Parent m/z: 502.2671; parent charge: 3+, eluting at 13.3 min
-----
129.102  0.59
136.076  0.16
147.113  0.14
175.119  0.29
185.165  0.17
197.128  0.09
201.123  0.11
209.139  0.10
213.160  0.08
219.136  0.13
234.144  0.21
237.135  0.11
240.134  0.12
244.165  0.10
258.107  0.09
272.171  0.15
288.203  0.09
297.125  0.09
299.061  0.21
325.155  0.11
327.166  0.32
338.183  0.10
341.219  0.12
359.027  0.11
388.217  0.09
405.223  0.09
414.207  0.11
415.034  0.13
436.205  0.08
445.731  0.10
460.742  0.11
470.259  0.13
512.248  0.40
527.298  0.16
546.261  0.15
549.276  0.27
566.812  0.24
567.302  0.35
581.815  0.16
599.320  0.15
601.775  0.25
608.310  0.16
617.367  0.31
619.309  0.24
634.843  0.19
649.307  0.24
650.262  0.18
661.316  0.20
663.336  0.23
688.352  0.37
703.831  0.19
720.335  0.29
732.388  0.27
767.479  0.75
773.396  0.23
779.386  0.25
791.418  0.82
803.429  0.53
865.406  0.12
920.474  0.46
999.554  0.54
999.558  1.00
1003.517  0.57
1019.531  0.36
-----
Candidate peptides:
  ESGVIVEKNLSDSK	near certain, 99%
Mods: none
Elemental formula: C63H109N17O25
Monoisotopic mass: 1503.7781 Da
Backbone bonds with an ion: 8 of 13
Neutral mass: 1503.779 Da
Labelled peaks: 129.102 = y1-H2O, 147.113 = y1, 234.144 = y2, 436.205 = y4, 460.742 = y8^2+, 566.812 = y10^2+, 663.336 = y6, 791.418 = y7, 920.474 = y8, 1019.531 = y9

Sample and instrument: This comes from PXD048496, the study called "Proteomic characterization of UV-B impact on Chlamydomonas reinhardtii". The analysed material came from Chlamydomonas reinhardtii. Sample conditions: material: cells, membrane-enriched pellet; treatment: control (UV-B blocked); time: 16 h; medium: High Salt Medium. The proteins underwent trypsin digestion. Measurements were performed with Q Exactive HF as the instrument.